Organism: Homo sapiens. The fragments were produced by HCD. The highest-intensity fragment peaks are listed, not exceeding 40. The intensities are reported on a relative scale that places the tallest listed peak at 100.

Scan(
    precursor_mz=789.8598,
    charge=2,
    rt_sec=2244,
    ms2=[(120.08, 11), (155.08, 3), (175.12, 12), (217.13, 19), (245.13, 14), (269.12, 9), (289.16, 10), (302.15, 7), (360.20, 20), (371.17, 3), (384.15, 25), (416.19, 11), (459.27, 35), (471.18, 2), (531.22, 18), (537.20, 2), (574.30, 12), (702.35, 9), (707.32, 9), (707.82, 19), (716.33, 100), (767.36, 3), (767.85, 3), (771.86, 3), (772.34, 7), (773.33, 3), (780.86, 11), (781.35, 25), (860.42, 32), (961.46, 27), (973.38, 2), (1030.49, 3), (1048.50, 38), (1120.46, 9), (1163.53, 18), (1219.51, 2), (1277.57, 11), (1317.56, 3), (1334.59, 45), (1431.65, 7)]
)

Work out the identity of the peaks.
{"716.33": "y(14)^2", "1334.59": "y(13)", "1048.50": "y(10)", "459.27": "y(4)", "860.42": "y(8)", "961.46": "y(9)", "781.35": "precursor-17^2", "384.15": "PGND internal", "360.20": "y(3)", "707.82": "y(14)-17^2", "217.13": "a(2)", "531.22": "b(5)", "1163.53": "y(11)", "245.13": "b(2)", "175.12": "y(1)", "574.30": "y(5)", "1277.57": "y(12)", "120.08": "immonium F", "416.19": "b(4)", "780.86": "precursor-18^2", "289.16": "y(2)", "707.32": "y(14)-18^2", "1120.46": "b(11)", "702.35": "y(6)", "269.12": "PGN internal", "302.15": "b(3)", "1431.65": "y(14)", "1317.56": "y(13)-17", "155.08": "PG internal", "1030.49": "y(10)-18", "471.18": "PGNDS internal", "1219.51": "b(12)"}

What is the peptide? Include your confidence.
FPGNDSTASQDVANR (firm)